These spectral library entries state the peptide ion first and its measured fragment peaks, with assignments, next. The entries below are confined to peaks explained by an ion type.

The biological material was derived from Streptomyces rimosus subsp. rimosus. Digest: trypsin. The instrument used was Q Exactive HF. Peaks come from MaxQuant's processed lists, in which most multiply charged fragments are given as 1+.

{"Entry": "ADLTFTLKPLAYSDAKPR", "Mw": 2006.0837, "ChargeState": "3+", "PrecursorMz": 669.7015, "Mz": [1117.60, 673.36, 836.43, 1245.70, 471.31, 1606.90, 907.47, 1707.95, 586.34, 175.12, 1459.83, 300.16, 242.19, 272.17, 187.07, 383.19, 401.20, 445.25, 332.16, 249.12, 215.14, 1099.59, 1020.55, 350.17, 1358.79, 221.13, 187.14, 183.15, 159.08, 282.18, 231.11, 211.14, 197.13, 1227.68, 330.17, 1821.03], "relInt": [999, 240, 201, 180, 173, 158, 151, 109, 82, 76, 75, 75, 73, 71, 71, 69, 63, 61, 60, 59, 57, 56, 55, 55, 52, 51, 49, 43, 39, 36, 35, 33, 30, 28, 24, 24], "assignment": ["y10", "y6", "y7", "y11", "y4", "y14", "y8", "y15", "y5", "y1", "y13", "b3", "int(LK)", "y2", "b2", "b4-H2O", "b4", "int(PLAY)", "int(TFT-H2O)", "int(TF)", "int(LT)", "y10-H2O", "y9", "int(TFT)", "y12", "int(TF-CO)", "int(LT-CO)", "int(PL-CO)", "a2", "int(PLA)", "int(TF-H2O)", "int(PL)", "int(LT-H2O)", "y11-H2O", "int(DLT)", "y16"]}
Chance of being right: 99%

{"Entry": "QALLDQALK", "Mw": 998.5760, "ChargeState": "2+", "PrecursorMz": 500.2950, "Mz": [86.10, 574.32, 129.10, 147.11, 687.40, 101.07, 800.49, 84.08, 182.09, 491.29, 84.05, 172.11, 315.13, 130.09, 523.29, 200.10, 260.20, 722.39, 428.21, 651.35, 199.18, 331.23, 244.09, 295.18, 459.29, 227.18, 183.08, 442.27, 296.16], "relInt": [999, 169, 131, 129, 125, 98, 91, 90, 84, 82, 74, 73, 72, 71, 67, 64, 54, 52, 51, 46, 42, 37, 34, 33, 32, 30, 29, 24, 24], "assignment": ["Imm-L/I", "y5", "y1-H2O", "y1", "y6", "a1", "y7", "Imm-K-NH3", "b2-H2O", "precursor-H2O^2", "Imm-Q-NH3", "a2", "int(DQA)", "y1-NH3", "b5-H2O", "b2", "y2", "b7-H2O", "int(LDQA)", "b6-H2O", "int(LL-CO)", "y3", "int(DQ)", "b3-H2O", "y4", "int(LL)", "b2-NH3", "y4-NH3", "b3-NH3"]}
Chance of being right: 99%

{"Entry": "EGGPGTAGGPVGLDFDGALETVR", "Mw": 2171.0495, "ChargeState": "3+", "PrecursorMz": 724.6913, "Mz": [745.42, 860.45, 1122.54, 1007.52, 617.36, 504.28, 175.12, 1292.65, 375.24, 937.44, 666.28, 684.29, 286.14, 919.43, 688.40, 481.21, 441.21, 1165.55, 1104.54, 552.24], "relInt": [999, 745, 474, 464, 450, 329, 278, 204, 195, 193, 165, 161, 157, 156, 145, 130, 113, 110, 100, 96], "assignment": ["y7", "y8", "y10", "y9", "y5", "y4", "y1", "y12", "y3", "b12", "b9-H2O", "b9", "int(GLD)", "b12-H2O", "y6", "b6-H2O", "int(PGTAGG)", "b14", "y10-H2O", "b7-H2O"]}
Chance of being right: 99%

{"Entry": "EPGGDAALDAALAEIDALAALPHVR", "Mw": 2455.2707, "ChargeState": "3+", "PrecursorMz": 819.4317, "Mz": [763.46, 508.30, 1062.61, 968.43, 692.42, 438.16, 876.54, 1081.52, 509.20, 947.58, 1175.69, 1304.74, 1375.77, 1281.61, 621.39, 1152.56, 580.24, 897.40, 175.12, 230.08, 201.09, 300.15, 209.09, 371.19, 185.13, 950.42, 429.20, 258.11, 491.28, 229.12, 314.17, 301.12, 256.17, 693.32, 1488.86, 327.13, 235.12], "relInt": [999, 922, 878, 728, 610, 556, 438, 437, 427, 397, 359, 353, 340, 317, 296, 295, 252, 214, 214, 172, 172, 154, 132, 130, 106, 104, 101, 98, 94, 81, 76, 75, 74, 61, 59, 57, 56], "assignment": ["y7", "y4", "y10", "b11", "y6", "b5-H2O", "y8", "b12", "b6-H2O", "y9", "y11", "y12", "y13", "b14", "y5", "b13", "b7-H2O", "b10", "y1", "int(GGD)", "int(AE)", "int(ALD)", "b2-H2O", "int(DAAL)", "int(AL)", "b11-H2O", "int(AEID)", "int(DAA)", "y4-NH3", "int(LD)", "int(LAE)", "int(GGDA)", "int(AAL)", "b8-H2O", "y14", "int(PGGD)", "int(PH)"]}
Chance of being right: 99%